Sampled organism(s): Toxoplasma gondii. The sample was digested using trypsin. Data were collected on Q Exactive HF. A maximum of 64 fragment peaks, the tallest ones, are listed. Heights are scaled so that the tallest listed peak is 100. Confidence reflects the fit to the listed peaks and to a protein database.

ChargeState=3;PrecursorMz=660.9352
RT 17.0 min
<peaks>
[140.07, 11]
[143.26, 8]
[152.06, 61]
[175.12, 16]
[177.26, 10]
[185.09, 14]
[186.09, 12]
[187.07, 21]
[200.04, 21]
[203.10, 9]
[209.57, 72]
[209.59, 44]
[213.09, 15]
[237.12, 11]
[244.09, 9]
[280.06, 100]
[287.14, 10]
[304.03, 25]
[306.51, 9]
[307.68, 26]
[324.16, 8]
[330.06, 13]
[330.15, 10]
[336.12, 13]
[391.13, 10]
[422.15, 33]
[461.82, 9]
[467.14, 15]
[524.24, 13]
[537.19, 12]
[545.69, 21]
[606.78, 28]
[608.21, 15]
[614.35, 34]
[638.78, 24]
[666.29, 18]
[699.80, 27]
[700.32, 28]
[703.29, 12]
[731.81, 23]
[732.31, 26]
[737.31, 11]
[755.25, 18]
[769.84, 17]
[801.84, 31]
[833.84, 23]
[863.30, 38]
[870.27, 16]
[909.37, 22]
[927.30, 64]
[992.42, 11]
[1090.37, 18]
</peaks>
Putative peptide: GAGEGM(+15.99)GEGGDM(+15.99)NGDWRPR - 0.90
Mods: oxidation on M6 and oxidation on M12
Formula: C77H117N27O31S2
Calculated monoisotopic mass: 1979.7850 Da
Precursor mass error: -0.6 ppm
Bonds covered: 8 of 18
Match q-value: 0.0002
Protein match: Ribosomal protein RPS10 (RPS10, A0A125YIP8)
Measured neutral mass: 1979.784 Da
Residues whose order the peaks leave open: G1-G3, G5-M6, G9-D11, M12-D15, W16-P18
Peak identities: y4 at 614.35, y15-CH4SO^2 at 801.84, y11-CH4SO^2 at 606.78, y13^2 iso1 at 732.31, y4^2 at 307.68, y11^2 at 638.78, y15^2 at 833.84, y13^2 at 731.81, y1 at 175.12, y8^2 at 524.24, y12^2 at 703.29, b3 at 186.09